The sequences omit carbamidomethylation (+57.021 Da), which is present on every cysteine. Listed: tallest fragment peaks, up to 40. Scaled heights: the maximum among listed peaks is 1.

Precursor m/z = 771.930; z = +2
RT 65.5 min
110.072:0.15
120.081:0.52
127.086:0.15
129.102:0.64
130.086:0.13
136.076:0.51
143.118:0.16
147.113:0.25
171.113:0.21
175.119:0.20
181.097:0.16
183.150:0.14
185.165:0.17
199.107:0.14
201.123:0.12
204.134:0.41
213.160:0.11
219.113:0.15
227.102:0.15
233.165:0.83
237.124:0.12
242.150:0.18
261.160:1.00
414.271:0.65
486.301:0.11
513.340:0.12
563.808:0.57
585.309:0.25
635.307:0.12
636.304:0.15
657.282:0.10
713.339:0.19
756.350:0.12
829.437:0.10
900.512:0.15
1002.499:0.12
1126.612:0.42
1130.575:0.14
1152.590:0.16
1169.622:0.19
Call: unidentified

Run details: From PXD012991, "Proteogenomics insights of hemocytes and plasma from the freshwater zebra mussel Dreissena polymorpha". The material is from Dreissena polymorpha. enzyme=trypsin. The spectra were recorded on Q Exactive.